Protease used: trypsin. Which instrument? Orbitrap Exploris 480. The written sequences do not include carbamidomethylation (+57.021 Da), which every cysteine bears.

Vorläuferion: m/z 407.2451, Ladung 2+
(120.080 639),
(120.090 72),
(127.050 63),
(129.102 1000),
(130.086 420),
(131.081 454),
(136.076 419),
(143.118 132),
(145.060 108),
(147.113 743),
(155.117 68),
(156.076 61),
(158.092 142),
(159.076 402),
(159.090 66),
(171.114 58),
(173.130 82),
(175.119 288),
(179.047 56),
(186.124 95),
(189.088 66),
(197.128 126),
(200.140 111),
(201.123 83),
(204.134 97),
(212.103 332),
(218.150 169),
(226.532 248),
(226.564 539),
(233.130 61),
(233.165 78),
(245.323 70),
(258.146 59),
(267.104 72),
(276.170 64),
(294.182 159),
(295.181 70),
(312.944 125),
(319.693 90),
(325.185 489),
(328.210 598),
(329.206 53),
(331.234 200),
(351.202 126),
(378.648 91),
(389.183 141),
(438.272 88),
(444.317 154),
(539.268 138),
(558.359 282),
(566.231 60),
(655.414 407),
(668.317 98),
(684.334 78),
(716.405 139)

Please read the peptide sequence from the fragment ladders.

Precursor neutral mass is 812.476 Da (m/z 407.2451, charge state 2+).

y series, C-terminal end first, starting from the mass of water plus a proton (19.018):
y1 147.113: +128.095 = K
y2 218.150: +71.037 = A
y3 331.234: +113.084 = L/I
y4 444.317: +113.083 = L/I
y5 558.359: +114.042 = N
y6 655.414: +97.055 = P
From the last y ion to the intact peptide (MH+): 158.07 = a mass that would fit A + S, or G + T

Together the steps give {158.07}PNLLAK, with each open stretch written as its mass. Read L as L or I.

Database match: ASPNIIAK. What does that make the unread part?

The gap of 158.07 is AS, calculated 158.069.
The peptide's calculated mass is 812.476 Da.

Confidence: 0.99
Assigned peaks: y1-H2O at 129.102; y1-NH3 at 130.086; a2 at 131.081; y1 at 147.113; b2 at 159.076; y2-H2O at 200.140; y2-NH3 at 201.123; y2 at 218.150; y6-NH3++ at 319.693; internal-PNI at 325.185; y6++ at 328.210; y3 at 331.234; internal-PNII at 438.272; y4 at 444.317; y5 at 558.359; y6 at 655.414